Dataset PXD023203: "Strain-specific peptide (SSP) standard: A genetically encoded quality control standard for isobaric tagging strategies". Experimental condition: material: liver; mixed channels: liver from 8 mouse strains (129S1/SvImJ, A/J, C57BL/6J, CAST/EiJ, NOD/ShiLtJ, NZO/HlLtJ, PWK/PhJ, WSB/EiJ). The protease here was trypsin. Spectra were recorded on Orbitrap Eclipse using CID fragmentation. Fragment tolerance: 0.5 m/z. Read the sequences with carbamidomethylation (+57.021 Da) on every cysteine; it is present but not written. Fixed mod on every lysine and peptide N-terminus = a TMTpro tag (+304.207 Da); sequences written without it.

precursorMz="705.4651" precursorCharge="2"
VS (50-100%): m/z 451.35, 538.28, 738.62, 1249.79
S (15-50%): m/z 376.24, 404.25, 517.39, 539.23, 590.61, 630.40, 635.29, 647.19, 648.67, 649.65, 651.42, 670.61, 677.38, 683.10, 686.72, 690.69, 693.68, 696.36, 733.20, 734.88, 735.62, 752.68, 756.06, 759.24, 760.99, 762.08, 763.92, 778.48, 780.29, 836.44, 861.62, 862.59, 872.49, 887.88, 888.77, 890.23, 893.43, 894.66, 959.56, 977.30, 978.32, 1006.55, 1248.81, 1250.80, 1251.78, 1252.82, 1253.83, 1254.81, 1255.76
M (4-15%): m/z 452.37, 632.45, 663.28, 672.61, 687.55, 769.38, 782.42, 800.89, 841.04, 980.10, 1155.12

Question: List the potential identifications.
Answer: VILELSK
Match confidence: firm
Lower-ranked matches: none

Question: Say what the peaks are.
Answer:
* 376.24 = a1+
* 404.25 = b1+
* 451.35 = y1+
* 452.37 = y1+ 13C
* 517.39 = b2+
* 538.28 = y2+
* 539.23 = y2+ 13C
* 630.40 = b3+
* 651.42 = y3+
* 696.36 = prec-H2O++
* 759.24 = b4+
* 780.29 = y4+
* 872.49 = b5+
* 893.43 = y5+
* 959.56 = b6+
* 1006.55 = y6+

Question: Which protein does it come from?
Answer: ATP-binding cassette sub-family A member 6 (Abca6, Q8K441), residues 1592 to 1598.

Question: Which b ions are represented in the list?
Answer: b1, b2, b3, b4, b5 and b6.

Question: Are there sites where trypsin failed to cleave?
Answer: Count: 0.

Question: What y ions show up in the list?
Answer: y1, y2, y3, y4, y5 and y6.